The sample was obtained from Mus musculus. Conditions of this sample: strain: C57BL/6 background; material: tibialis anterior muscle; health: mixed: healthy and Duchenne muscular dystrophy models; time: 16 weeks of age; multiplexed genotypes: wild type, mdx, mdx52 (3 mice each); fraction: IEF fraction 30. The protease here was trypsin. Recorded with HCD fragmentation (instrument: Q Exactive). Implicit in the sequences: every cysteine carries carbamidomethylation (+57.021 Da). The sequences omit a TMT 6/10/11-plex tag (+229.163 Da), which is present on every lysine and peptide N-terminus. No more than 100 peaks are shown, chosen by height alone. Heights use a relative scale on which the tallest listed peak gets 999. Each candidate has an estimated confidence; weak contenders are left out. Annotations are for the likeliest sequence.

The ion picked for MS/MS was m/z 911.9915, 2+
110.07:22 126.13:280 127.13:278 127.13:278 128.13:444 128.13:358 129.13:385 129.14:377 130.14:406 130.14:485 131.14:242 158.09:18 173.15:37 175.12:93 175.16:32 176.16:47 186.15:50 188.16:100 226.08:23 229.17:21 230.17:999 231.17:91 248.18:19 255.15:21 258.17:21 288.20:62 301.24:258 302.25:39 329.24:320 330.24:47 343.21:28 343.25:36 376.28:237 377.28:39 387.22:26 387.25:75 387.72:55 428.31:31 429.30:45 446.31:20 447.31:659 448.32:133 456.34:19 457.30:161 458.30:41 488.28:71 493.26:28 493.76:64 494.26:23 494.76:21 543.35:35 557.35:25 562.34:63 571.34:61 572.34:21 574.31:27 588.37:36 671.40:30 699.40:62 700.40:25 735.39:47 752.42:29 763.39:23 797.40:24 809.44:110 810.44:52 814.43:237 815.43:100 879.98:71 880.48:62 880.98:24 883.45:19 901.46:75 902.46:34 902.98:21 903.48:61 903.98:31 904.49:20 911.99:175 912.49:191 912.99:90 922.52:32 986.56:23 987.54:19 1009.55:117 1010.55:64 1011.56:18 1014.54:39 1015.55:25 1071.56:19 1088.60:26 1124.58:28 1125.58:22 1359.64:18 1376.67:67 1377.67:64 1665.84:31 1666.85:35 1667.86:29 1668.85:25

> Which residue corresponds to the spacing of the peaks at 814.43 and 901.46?
It works out to 87.03, which fits serine (S) (residue mass 87.03).

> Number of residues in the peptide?
12 residues.

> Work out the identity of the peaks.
{"126.13": "tag reporter", "127.13": "tag reporter", "127.13": "tag reporter", "128.13": "tag reporter", "128.13": "tag reporter", "129.13": "tag reporter", "129.14": "tag reporter", "130.14": "tag reporter", "130.14": "tag reporter", "131.14": "tag reporter", "230.17": "tag ion", "231.17": "tag ion+i", "301.24": "a1", "302.25": "a1+i", "329.24": "b1", "330.24": "b1+i", "376.28": "y1", "377.28": "y1+i", "429.30": "a2", "447.31": "y2", "448.32": "y2+i", "457.30": "b2", "458.30": "b2+i", "543.35": "a3", "562.34": "y3", "571.34": "b3", "572.34": "b3+i", "671.40": "a4", "699.40": "b4", "700.40": "b4+i", "735.39": "y4-NH3", "752.42": "y4", "797.40": "b5-NH3", "809.44": "y5", "810.44": "y5+i", "814.43": "b5", "815.43": "b5+i", "883.45": "b6-H2O", "901.46": "b6", "902.46": "b6+i", "902.98": "parent-H2O^2", "903.48": "parent-NH3^2", "903.98": "parent-NH3^2+i", "904.49": "parent-NH3^2+2i", "911.99": "parent^2", "912.49": "parent^2+i", "912.99": "parent^2+2i", "922.52": "y6", "1009.55": "y7", "1010.55": "y7+i", "1011.56": "y7+2i", "1014.54": "b7", "1015.55": "b7+i", "1071.56": "b8", "1124.58": "y8", "1125.58": "y8+i", "1359.64": "b10-NH3", "1376.67": "b10", "1377.67": "b10+i"}

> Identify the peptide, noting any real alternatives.
- VQNQDSLGW[Trp->Kynurenin]DAK [good]

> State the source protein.
Iron-sulfur clusters transporter ABCB7, mitochondrial (Abcb7, Q61102), residues 712 to 723.

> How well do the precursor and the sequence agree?
The m/z should be 911.9886 in theory, so the error is +3.2 ppm.